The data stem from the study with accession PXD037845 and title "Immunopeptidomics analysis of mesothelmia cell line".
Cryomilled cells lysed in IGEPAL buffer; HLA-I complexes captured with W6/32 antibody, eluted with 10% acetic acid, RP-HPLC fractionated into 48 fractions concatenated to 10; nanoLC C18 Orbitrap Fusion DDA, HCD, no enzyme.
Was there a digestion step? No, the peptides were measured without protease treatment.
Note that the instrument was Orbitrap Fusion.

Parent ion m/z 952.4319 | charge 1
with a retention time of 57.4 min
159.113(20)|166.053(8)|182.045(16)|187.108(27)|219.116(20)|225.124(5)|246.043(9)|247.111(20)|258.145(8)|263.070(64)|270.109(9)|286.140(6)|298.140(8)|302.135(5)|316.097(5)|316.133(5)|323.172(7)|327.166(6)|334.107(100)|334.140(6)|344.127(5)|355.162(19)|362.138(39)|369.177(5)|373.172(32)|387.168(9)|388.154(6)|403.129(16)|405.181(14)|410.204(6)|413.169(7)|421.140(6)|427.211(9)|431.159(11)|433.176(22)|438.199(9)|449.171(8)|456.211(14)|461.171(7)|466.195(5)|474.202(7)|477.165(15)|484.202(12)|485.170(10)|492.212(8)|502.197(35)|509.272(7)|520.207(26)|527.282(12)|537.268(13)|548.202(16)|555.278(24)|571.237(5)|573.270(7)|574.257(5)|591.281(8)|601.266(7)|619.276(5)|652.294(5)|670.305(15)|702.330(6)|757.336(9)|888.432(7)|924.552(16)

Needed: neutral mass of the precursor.
The calculation (m/z − 1.00728) × 1 returns 951.425 Da.

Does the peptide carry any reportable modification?
Yes. Present: oxidation on M5.

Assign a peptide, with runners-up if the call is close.
  SVADM(ox)VDSI - 99%

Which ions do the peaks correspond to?
a2 159.113; b2 187.108; b3 258.145; int(VAD) 286.140; int(VDS) 302.135; int(ADM(ox)) 334.107; b4-H2O 355.162; int(DM(ox)V) 362.138; b4 373.172; int(VADM(ox)) 433.176; int(M(ox)VDS) 449.171; b5-CH4SO 456.211; int(DM(ox)VD) 477.165; a5 492.212; b5-H2O 502.197; b5 520.207; b6-CH4SO 555.278; a6 591.281; b6-H2O 601.266; b6 619.276; b7-CH4SO 670.305; y7-CH4SO 702.330; b8-CH4SO 757.336; parent-CH4SO 888.432